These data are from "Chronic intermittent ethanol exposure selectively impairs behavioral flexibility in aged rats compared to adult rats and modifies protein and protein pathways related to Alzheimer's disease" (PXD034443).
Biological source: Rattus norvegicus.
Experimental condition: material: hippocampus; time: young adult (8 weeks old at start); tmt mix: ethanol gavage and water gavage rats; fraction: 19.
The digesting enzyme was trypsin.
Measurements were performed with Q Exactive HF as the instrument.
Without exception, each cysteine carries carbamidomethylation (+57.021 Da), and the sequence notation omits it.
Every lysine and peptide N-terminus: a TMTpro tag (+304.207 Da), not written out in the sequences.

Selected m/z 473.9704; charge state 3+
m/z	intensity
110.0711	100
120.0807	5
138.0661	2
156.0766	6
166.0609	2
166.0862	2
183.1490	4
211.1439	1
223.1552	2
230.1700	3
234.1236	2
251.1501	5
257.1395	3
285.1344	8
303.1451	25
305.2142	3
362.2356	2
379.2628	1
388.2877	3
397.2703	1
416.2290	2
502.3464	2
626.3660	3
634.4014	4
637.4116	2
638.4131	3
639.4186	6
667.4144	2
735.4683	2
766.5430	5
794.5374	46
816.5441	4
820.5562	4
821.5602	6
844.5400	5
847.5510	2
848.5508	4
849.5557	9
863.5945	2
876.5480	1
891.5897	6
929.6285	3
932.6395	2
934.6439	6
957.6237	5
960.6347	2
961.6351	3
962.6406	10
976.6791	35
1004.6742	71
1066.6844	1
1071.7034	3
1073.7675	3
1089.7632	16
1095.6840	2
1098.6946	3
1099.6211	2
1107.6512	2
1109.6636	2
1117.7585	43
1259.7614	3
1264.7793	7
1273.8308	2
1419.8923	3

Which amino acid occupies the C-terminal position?
F, phenylalanine.

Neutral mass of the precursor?
1418.889 Da; that is (m/z − 1.00728) times 3.

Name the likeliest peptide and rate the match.
GKPILHF - 99%

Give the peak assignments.
110.0711 [immonium H], 1004.6742 [b4], 794.5374 [b2], 1117.7585 [b5], 976.6791 [a4], 303.1451 [y2], 1089.7632 [a5], 285.1344 [y2-H2O], 891.5897 [b3], 251.1501 [int(LH)], 120.0807 [immonium F], 766.5430 [a2], 183.1490 [int(PI-CO)], 305.2142 [whole tag], 1419.8923 [prec], 626.3660 [y5], 416.2290 [y3], 223.1552 [int(LH-CO)], 863.5945 [a3], 362.2356 [b1], 166.0862 [y1], 211.1439 [int(PI)]

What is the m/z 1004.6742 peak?
m/z 1004.6742 represents b4, namely the first 4 residues (GKPI), charge 1+.